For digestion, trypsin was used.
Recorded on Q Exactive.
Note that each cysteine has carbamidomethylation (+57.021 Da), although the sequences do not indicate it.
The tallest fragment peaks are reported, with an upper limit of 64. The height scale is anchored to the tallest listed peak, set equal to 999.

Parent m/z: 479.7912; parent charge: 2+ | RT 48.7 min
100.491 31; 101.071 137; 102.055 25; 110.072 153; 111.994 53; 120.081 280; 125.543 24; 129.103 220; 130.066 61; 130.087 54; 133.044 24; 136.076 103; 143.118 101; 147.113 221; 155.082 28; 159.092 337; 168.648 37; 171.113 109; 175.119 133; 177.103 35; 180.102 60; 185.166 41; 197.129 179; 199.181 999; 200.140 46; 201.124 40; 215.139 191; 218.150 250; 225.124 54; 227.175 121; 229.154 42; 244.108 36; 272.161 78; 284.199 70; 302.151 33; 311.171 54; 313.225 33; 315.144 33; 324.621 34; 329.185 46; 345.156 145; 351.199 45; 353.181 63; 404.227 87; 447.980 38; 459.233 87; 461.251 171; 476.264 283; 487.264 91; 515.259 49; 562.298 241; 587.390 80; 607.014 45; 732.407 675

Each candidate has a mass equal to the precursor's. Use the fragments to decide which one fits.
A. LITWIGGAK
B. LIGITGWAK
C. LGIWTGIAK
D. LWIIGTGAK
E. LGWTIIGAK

B, i.e. LIGITGWAK. Ion matches (b and y): 4 for A, 8 for B, 4 for C, 2 for D and 3 for E.

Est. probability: 99%
Fragment assignments: y1-18 = 129.103 | y1-17 = 130.087 | int(IG-28) = 143.118 | y1 = 147.113 | immonium W = 159.092 | int(IG) = 171.113 | int(IT-18) = 197.129 | a2 = 199.181 | y2-18 = 200.140 | y2-17 = 201.124 | int(IT) = 215.139 | y2 = 218.150 | b2 = 227.175 | int(GW) = 244.108 | int(GIT) = 272.161 | b3 = 284.199 | int(GWA) = 315.144 | int(TGW) = 345.156 | y3 = 404.227 | y4 = 461.251 | y5 = 562.298 | y7 = 732.407